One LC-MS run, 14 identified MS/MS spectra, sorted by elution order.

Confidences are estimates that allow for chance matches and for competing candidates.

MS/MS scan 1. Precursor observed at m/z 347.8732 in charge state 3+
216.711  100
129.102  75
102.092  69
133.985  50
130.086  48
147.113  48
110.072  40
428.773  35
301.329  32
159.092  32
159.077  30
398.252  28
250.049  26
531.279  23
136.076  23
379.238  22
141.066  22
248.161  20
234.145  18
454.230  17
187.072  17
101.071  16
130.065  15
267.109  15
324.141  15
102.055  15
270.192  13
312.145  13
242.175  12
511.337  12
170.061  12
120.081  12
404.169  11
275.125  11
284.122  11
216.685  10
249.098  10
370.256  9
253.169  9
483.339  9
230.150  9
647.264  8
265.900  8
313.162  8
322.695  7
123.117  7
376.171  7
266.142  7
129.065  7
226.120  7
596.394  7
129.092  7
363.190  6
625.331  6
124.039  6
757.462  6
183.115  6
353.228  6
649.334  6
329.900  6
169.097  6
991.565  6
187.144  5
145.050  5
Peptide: IRQLPADTK
Certainty: very strong
Mods: none
Formula: C45H80N14O14
Species: Mus musculus
Identified fragments: [(147.113, "y(1)"), (248.161, "y(2)"), (363.190, "y(3)"), (531.279, "y(5)"), (266.142, "y(5)^2"), (270.192, "b(2)"), (398.252, "b(3)"), (511.337, "b(4)"), (129.102, "y(1)-H2O"), (130.086, "y(1)-NH3"), (230.150, "y(2)-H2O"), (253.169, "b(2)-NH3"), (370.256, "a(3)"), (483.339, "a(4)"), (101.071, "immonium Q")]

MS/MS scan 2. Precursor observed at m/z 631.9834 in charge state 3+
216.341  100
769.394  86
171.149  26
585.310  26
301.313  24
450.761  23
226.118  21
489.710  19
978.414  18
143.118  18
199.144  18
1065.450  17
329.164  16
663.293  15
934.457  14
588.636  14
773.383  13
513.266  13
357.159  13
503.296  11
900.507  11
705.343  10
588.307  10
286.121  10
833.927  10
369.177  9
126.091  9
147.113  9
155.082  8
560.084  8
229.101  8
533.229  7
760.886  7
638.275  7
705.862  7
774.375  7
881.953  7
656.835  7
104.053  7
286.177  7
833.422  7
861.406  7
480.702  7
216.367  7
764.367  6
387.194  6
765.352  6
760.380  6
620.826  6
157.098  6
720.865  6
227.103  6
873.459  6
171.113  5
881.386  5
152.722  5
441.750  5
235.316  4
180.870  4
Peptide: MPGAPEAAPGDGAGAGRQRK
Certainty: strong
Mods: none
Formula: C77H128N28O26S
Species: Mus musculus
Identified fragments: [(147.113, "y(1)"), (900.507, "y(9)"), (450.761, "y(9)^2"), (585.310, "y(12)^2"), (620.826, "y(13)^2"), (720.865, "y(15)^2"), (769.394, "y(16)^2"), (833.422, "y(18)^2"), (881.953, "y(19)^2"), (588.307, "y(19)^3"), (229.101, "b(2)"), (286.121, "b(3)"), (357.159, "b(4)"), (760.380, "y(16)-H2O^2"), (760.886, "y(16)-NH3^2"), (861.406, "b(10)-H2O"), (329.164, "a(4)"), (226.118, "internal PGA"), (369.177, "internal APEA"), (104.053, "immonium M"), (588.636, "y(19)^3+i"), (833.927, "y(18)^2+i")]

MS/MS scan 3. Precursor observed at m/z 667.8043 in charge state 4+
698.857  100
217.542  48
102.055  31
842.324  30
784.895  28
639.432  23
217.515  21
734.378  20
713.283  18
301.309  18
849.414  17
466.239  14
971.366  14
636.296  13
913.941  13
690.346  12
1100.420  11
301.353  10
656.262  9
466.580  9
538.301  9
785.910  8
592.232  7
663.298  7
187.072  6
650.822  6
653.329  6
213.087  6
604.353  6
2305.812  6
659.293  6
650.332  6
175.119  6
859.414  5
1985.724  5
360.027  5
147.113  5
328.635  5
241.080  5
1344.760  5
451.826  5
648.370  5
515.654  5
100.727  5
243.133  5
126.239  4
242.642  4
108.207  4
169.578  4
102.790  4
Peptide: RGPDDDGEEETAPGPRQAHDSLYR
Certainty: strong
Mods: none
Formula: C109H166N36O43
Species: Mus musculus
Identified fragments: [(175.119, "y(1)"), (538.301, "y(4)"), (653.329, "y(5)"), (650.332, "y(11)^2"), (698.857, "y(12)^2"), (466.239, "y(12)^3"), (734.378, "y(13)^2"), (784.895, "y(14)^2"), (849.414, "y(15)^2"), (913.941, "y(16)^2"), (656.262, "b(6)"), (328.635, "b(6)^2"), (713.283, "b(7)"), (842.324, "b(8)"), (971.366, "b(9)"), (1100.420, "b(10)"), (636.296, "y(5)-NH3"), (690.346, "y(12)-NH3^2"), (592.232, "b(11)-H2O^2"), (663.298, "precursor-H2O^4"), (187.072, "internal GE"), (213.087, "internal PD"), (102.055, "immonium E")]

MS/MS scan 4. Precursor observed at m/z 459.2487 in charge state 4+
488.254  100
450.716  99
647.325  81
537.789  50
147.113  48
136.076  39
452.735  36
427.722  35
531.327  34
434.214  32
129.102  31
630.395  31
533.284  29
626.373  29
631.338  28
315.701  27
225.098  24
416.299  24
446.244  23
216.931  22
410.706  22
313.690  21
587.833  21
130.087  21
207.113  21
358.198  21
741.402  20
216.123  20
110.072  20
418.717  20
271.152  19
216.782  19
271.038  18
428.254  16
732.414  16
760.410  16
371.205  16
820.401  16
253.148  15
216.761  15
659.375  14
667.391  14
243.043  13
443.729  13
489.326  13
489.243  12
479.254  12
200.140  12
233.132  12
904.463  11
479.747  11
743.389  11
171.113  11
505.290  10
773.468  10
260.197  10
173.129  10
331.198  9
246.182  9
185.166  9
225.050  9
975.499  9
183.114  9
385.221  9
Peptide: NRYVNIVAYDHSRVK
Certainty: very strong
Mods: none
Formula: C81H128N26O23
Species: Mus musculus
Identified fragments: [(147.113, "y(1)"), (246.182, "y(2)"), (626.373, "y(5)"), (313.690, "y(5)^2"), (741.402, "y(6)"), (371.205, "y(6)^2"), (904.463, "y(7)"), (452.735, "y(7)^2"), (975.499, "y(8)"), (488.254, "y(8)^2"), (537.789, "y(9)^2"), (271.152, "b(2)"), (434.214, "b(3)"), (533.284, "b(4)"), (647.325, "b(5)"), (760.410, "b(6)"), (129.102, "y(1)-H2O"), (130.087, "y(1)-NH3"), (443.729, "y(7)-H2O^2"), (479.254, "y(8)-H2O^2"), (743.389, "b(6)-NH3"), (505.290, "a(4)"), (732.414, "a(6)"), (171.113, "internal VA"), (225.098, "internal HS"), (110.072, "immonium H"), (136.076, "immonium Y")]

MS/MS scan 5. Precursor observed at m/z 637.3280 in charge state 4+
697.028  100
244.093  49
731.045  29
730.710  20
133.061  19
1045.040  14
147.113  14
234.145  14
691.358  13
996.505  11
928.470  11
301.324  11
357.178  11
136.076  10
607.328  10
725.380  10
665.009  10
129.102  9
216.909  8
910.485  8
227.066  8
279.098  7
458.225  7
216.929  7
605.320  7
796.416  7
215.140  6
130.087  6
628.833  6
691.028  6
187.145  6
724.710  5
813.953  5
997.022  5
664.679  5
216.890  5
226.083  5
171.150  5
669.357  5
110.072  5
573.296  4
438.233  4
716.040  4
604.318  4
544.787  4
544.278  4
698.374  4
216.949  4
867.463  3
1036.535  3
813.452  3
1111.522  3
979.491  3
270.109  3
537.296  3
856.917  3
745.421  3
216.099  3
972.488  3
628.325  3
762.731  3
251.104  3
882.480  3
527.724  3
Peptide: DQLTPGDGHHVNRVFRPGLSESK
Certainty: strong
Mods: none
Formula: C109H172N36O35
Species: Mus musculus
Identified fragments: [(147.113, "y(1)"), (234.145, "y(2)"), (813.452, "y(14)^2"), (910.485, "y(16)^2"), (607.328, "y(16)^3"), (996.505, "y(18)^2"), (664.679, "y(18)^3"), (1045.040, "y(19)^2"), (697.028, "y(19)^3"), (730.710, "y(20)^3"), (244.093, "b(2)"), (357.178, "b(3)"), (458.225, "b(4)"), (129.102, "y(1)-H2O"), (130.087, "y(1)-NH3"), (1036.535, "y(19)-NH3^2"), (226.083, "b(2)-H2O"), (227.066, "b(2)-NH3"), (216.099, "a(2)"), (187.145, "internal LT-CO"), (215.140, "internal LT"), (270.109, "internal PGD"), (110.072, "immonium H"), (665.009, "y(18)^3+i"), (731.045, "y(20)^3+i"), (813.953, "y(14)^2+i")]
Looks chimeric with: YDEAASYIQSK/2 at m/z 637.80, with b(2) 279.098, y(6) 725.380, y(7) 796.416, y(8) 867.463, y(10) 1111.522

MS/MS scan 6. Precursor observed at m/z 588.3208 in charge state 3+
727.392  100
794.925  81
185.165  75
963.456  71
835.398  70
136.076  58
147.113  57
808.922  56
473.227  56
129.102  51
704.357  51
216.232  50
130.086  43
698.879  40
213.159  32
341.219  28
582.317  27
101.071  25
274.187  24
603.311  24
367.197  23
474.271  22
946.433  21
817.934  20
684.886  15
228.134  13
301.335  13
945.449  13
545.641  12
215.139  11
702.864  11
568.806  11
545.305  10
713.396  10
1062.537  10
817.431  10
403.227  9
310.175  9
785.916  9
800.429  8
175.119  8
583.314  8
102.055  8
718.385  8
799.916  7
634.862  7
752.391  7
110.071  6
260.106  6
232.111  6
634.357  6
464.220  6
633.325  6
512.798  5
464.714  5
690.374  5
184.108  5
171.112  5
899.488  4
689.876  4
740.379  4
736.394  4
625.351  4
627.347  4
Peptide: ELVREGIARAATEGYK
Certainty: strong
Mods: none
Formula: C76H127N23O25
Species: Mus musculus
Identified fragments: [(147.113, "y(1)"), (310.175, "y(2)"), (367.197, "y(3)"), (568.806, "y(11)^2"), (633.325, "y(12)^2"), (545.305, "y(15)^3"), (627.347, "b(5)"), (512.798, "b(9)^2"), (634.357, "b(12)^2"), (698.879, "b(13)^2"), (727.392, "b(14)^2"), (808.922, "b(15)^2"), (129.102, "y(1)-H2O"), (130.086, "y(1)-NH3"), (702.864, "y(13)-NH3^2"), (752.391, "y(14)-NH3^2"), (625.351, "b(12)-H2O^2"), (689.876, "b(13)-H2O^2"), (718.385, "b(14)-H2O^2"), (799.916, "b(15)-H2O^2"), (102.055, "a(1)"), (215.139, "a(2)"), (582.317, "precursor-H2O^3"), (136.076, "immonium Y"), (545.641, "y(15)^3+i"), (634.862, "b(12)^2+i"), (690.374, "b(13)-H2O^2+i")]

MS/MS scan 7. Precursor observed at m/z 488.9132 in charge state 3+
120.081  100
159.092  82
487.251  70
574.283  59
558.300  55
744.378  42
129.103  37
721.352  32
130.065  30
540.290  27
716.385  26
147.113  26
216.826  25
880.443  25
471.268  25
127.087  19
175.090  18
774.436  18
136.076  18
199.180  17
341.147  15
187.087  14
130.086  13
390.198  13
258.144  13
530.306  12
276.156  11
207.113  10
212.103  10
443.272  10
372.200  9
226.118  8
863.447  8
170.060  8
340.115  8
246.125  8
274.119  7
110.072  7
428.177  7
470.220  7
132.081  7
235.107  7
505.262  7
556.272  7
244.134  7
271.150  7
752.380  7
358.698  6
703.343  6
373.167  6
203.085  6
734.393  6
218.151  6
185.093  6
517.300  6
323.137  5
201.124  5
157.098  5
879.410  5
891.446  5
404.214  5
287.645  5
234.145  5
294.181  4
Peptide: NRTVSWFSPNEK
Certainty: very strong
Mods: none
Formula: C65H97N19O20
Species: Mus musculus
Identified fragments: [(147.113, "y(1)"), (276.156, "y(2)"), (390.198, "y(3)"), (487.251, "y(4)"), (574.283, "y(5)"), (287.645, "y(5)^2"), (721.352, "y(6)"), (271.150, "b(2)"), (372.200, "b(3)"), (471.268, "b(4)"), (558.300, "b(5)"), (744.378, "b(6)"), (891.446, "b(7)"), (129.103, "y(1)-H2O"), (130.086, "y(1)-NH3"), (258.144, "y(2)-H2O"), (373.167, "y(3)-NH3"), (187.087, "y(3)-NH3^2"), (470.220, "y(4)-NH3"), (556.272, "y(5)-H2O"), (703.343, "y(6)-H2O"), (540.290, "b(5)-H2O"), (443.272, "a(4)"), (530.306, "a(5)"), (716.385, "a(6)"), (863.447, "a(7)"), (157.098, "internal SP-CO"), (185.093, "internal SP"), (201.124, "internal TV"), (207.113, "internal FS-CO"), (212.103, "internal PN"), (235.107, "internal FS"), (246.125, "internal SW-CO"), (274.119, "internal SW"), (323.137, "internal PNE-H2O"), (341.147, "internal PNE"), (428.177, "internal SPNE"), (120.081, "immonium F"), (159.092, "immonium W")]

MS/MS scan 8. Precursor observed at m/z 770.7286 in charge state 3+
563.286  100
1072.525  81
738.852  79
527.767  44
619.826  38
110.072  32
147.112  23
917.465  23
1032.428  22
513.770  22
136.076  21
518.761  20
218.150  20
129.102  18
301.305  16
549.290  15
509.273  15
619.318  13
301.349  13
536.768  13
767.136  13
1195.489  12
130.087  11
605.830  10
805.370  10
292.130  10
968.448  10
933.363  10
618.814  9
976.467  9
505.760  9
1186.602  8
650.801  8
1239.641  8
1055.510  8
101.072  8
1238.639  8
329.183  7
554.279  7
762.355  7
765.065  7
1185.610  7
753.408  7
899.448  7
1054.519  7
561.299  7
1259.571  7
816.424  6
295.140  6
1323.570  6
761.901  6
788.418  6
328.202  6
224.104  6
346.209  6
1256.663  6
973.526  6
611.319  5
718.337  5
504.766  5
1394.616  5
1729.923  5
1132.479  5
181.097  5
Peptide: SSSSRTPLTHALPGLSEQEGQK
Certainty: strong
Mods: none
Formula: C96H160N30O36
Species: Mus musculus
Identified fragments: [(147.112, "y(1)"), (718.337, "y(6)"), (805.370, "y(7)"), (1072.525, "y(10)"), (536.768, "y(10)^2"), (1185.610, "y(11)"), (1256.663, "y(12)"), (816.424, "b(8)"), (917.465, "b(9)"), (1054.519, "b(10)"), (527.767, "b(10)^2"), (563.286, "b(11)^2"), (1238.639, "b(12)"), (619.826, "b(12)^2"), (753.408, "b(15)^2"), (129.102, "y(1)-H2O"), (130.087, "y(1)-NH3"), (1055.510, "y(10)-NH3"), (899.448, "b(9)-H2O"), (518.761, "b(10)-H2O^2"), (554.279, "b(11)-H2O^2"), (611.319, "b(12)-NH3^2"), (788.418, "b(16)-NH3^2"), (101.072, "immonium Q"), (110.072, "immonium H"), (1239.641, "b(12)+i")]

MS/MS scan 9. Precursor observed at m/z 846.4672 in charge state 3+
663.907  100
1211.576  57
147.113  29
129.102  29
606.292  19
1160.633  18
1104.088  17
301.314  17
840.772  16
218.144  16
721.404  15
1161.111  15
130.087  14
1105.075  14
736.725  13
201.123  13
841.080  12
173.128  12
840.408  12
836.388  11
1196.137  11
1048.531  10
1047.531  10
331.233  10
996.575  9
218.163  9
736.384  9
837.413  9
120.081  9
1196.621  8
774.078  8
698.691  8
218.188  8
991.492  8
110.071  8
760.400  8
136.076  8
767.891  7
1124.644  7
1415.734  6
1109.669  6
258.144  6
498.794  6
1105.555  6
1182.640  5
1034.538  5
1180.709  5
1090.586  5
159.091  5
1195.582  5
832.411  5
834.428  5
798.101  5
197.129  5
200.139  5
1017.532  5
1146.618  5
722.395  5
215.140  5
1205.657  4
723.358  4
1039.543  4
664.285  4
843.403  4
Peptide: LFDLRDQHADPQTSRSLLLLAK
Certainty: strong
Mods: none
Formula: C112H185N33O34
Species: Mus musculus
Identified fragments: [(147.113, "y(1)"), (331.233, "y(3)"), (663.907, "y(12)^2"), (721.404, "y(19)^3"), (760.400, "b(6)"), (1211.576, "b(10)"), (606.292, "b(10)^2"), (1047.531, "b(18)^2"), (1104.088, "b(19)^2"), (1160.633, "b(20)^2"), (1196.137, "b(21)^2"), (129.102, "y(1)-H2O"), (130.087, "y(1)-NH3"), (200.139, "y(2)-H2O"), (201.123, "y(2)-NH3"), (110.071, "immonium H"), (120.081, "immonium F")]

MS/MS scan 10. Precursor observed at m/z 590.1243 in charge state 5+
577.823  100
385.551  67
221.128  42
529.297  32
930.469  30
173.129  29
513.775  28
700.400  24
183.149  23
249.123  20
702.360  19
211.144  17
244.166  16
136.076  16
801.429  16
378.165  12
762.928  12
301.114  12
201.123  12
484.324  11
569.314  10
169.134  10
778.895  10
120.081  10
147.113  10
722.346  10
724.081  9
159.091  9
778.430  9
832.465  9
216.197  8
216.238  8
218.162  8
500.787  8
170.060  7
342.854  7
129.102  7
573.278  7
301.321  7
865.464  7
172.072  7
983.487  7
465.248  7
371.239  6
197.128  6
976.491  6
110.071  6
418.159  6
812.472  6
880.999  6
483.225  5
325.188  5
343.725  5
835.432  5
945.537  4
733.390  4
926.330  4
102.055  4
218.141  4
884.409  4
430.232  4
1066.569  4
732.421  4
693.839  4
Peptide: SINGELYAPLQHVSAVLPGGAADRAGVRK
Certainty: strong
Mods: none
Formula: C129H212N40O39
Species: Mus musculus
Identified fragments: [(147.113, "y(1)"), (343.725, "y(6)^2"), (500.787, "y(10)^2"), (529.297, "y(11)^2"), (577.823, "y(12)^2"), (385.551, "y(12)^3"), (762.928, "y(16)^2"), (812.472, "y(17)^2"), (880.999, "y(18)^2"), (700.400, "y(21)^3"), (724.081, "y(22)^3"), (778.430, "y(23)^3"), (201.123, "b(2)"), (129.102, "y(1)-H2O"), (569.314, "y(12)-NH3^2"), (483.225, "b(5)-H2O"), (173.129, "a(2)"), (172.072, "internal NG"), (183.149, "internal PL-CO"), (211.144, "internal PL"), (301.114, "internal NGE"), (325.188, "internal LPGG"), (102.055, "immonium E"), (110.071, "immonium H"), (136.076, "immonium Y")]

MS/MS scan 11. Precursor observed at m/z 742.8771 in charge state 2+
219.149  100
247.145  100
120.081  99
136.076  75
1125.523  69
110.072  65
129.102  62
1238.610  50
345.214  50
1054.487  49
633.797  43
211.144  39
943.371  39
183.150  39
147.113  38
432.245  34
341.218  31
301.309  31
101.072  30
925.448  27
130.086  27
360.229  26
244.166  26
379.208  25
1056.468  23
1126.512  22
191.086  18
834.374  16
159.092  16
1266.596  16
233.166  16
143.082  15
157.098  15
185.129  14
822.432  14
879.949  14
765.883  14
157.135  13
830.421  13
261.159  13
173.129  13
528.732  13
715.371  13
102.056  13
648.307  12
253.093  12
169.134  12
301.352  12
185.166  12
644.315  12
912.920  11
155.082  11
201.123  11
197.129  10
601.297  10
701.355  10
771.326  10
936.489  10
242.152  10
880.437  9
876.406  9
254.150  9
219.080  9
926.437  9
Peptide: VFLAECYNLSPTK
Certainty: very strong
Mods: none
Formula: C68H105N15O20S
Species: Mus musculus
Identified fragments: [(147.113, "y(1)"), (345.214, "y(3)"), (432.245, "y(4)"), (822.432, "y(7)"), (925.448, "y(8)"), (1054.487, "y(9)"), (1125.523, "y(10)"), (1238.610, "y(11)"), (247.145, "b(2)"), (360.229, "b(3)"), (129.102, "y(1)-H2O"), (130.086, "y(1)-NH3"), (219.149, "a(2)"), (157.135, "internal LA-CO"), (173.129, "internal LS-CO"), (185.129, "internal LA"), (201.123, "internal LS"), (233.166, "internal FL-CO"), (261.159, "internal FL"), (102.056, "immonium E"), (120.081, "immonium F"), (136.076, "immonium Y")]

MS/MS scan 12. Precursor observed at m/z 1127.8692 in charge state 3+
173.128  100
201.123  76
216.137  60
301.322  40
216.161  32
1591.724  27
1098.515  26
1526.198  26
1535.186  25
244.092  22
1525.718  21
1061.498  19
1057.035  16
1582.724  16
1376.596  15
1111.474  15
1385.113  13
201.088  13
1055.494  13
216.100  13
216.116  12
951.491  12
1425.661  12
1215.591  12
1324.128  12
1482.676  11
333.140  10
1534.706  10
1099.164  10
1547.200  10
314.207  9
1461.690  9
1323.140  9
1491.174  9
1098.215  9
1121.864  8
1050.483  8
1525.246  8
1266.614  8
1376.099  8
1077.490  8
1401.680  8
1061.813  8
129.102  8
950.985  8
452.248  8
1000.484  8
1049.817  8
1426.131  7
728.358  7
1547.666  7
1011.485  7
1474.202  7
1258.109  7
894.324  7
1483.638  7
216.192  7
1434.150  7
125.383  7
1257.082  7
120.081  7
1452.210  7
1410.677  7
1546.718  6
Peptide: TVLSNVQEELDRMTRKPDSMVTNSSTENEA
Certainty: strong
Mods: none
Formula: C136H229N41O55S2
Species: Mus musculus
Identified fragments: [(333.140, "y(3)"), (1077.490, "y(19)^2"), (1434.150, "y(25)^2"), (1491.174, "y(26)^2"), (1534.706, "y(27)^2"), (201.123, "b(2)"), (314.207, "b(3)"), (1000.484, "b(9)"), (950.985, "b(16)^2"), (1057.035, "b(18)^2"), (1215.591, "b(21)^2"), (1323.140, "b(23)^2"), (1525.246, "b(27)^2"), (201.088, "y(2)-H2O"), (1376.099, "y(24)-NH3^2"), (1425.661, "y(25)-NH3^2"), (1482.676, "y(26)-NH3^2"), (1525.718, "y(27)-H2O^2"), (1526.198, "y(27)-NH3^2"), (1582.724, "y(28)-NH3^2"), (1401.680, "b(25)-NH3^2"), (1452.210, "b(26)-NH3^2"), (173.128, "a(2)"), (1121.864, "precursor-H2O^3"), (244.092, "internal EN"), (951.491, "b(16)^2+i"), (1376.596, "y(24)-NH3^2+i")]

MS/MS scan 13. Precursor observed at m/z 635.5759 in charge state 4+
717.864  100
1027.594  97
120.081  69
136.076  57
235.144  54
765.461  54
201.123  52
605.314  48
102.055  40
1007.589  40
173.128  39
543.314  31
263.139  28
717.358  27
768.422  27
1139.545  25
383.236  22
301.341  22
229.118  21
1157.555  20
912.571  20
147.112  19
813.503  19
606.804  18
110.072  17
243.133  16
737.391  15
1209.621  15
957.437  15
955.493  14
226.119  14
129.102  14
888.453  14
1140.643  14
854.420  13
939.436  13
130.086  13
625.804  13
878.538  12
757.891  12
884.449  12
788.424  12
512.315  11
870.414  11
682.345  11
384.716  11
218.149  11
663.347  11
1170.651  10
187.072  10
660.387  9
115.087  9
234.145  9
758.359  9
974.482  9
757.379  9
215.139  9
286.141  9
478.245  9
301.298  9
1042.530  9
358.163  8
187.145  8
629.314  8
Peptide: EVVRAAEEAASTLASSIHPEQCIK
Certainty: strong
Mods: none
Formula: C107H179N31O38S
Species: Mus musculus
Identified fragments: [(147.112, "y(1)"), (717.358, "y(6)"), (854.420, "y(7)"), (606.804, "y(11)^2"), (663.347, "y(12)^2"), (757.379, "y(14)^2"), (229.118, "b(2)"), (884.449, "b(8)"), (478.245, "b(9)^2"), (129.102, "y(1)-H2O"), (130.086, "y(1)-NH3"), (737.391, "b(7)-H2O"), (102.055, "a(1)"), (201.123, "a(2)"), (110.072, "immonium H")]

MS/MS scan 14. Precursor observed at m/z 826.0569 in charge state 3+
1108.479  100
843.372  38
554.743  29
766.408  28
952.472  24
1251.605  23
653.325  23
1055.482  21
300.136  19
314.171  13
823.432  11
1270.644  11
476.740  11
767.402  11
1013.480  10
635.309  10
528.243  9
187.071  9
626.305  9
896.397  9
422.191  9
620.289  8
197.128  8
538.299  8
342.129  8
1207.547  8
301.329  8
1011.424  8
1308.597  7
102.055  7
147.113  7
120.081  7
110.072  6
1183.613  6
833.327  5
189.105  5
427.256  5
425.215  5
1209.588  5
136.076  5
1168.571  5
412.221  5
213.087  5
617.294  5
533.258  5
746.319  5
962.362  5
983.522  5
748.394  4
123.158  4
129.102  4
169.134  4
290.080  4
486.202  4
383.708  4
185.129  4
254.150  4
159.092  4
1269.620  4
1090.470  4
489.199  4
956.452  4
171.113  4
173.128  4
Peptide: HSTVLDIGECLTVPDEFSQEEK
Certainty: very strong
Mods: none
Formula: C106H166N26O40S
Species: Mus musculus
Identified fragments: [(147.113, "y(1)"), (533.258, "y(4)"), (620.289, "y(5)"), (896.397, "y(7)"), (1011.424, "y(8)"), (1108.479, "y(9)"), (554.743, "y(9)^2"), (1207.547, "y(10)"), (1308.597, "y(11)"), (425.215, "b(4)"), (538.299, "b(5)"), (653.325, "b(6)"), (766.408, "b(7)"), (383.708, "b(7)^2"), (823.432, "b(8)"), (412.221, "b(8)^2"), (952.472, "b(9)"), (476.740, "b(9)^2"), (1055.482, "b(10)"), (528.243, "b(10)^2"), (1168.571, "b(11)"), (1269.620, "b(12)"), (635.309, "b(12)^2"), (129.102, "y(1)-H2O"), (1090.470, "y(9)-H2O"), (748.394, "b(7)-H2O"), (1251.605, "b(12)-H2O"), (626.305, "b(12)-H2O^2"), (169.134, "internal VP-CO"), (171.113, "internal IG"), (187.071, "internal GE"), (197.128, "internal VP"), (213.087, "internal PD"), (290.080, "internal GEC"), (342.129, "internal PDE"), (489.199, "internal PDEF"), (102.055, "immonium E"), (110.072, "immonium H"), (120.081, "immonium F")]

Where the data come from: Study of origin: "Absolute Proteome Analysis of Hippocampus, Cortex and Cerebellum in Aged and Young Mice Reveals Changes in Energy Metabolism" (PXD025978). The analysed material came from Mus musculus. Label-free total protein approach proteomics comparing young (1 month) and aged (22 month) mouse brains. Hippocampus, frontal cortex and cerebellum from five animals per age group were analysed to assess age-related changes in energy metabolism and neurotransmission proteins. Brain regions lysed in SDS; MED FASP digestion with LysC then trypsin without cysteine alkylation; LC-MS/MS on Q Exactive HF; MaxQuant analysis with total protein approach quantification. The sample: strain: C57BL/10J; extract: SDS lysate, MED FASP LysC and trypsin digest. The peptides come from proteins digested with trypsin. Instrument used: Q Exactive HF. Fragmentation used: HCD.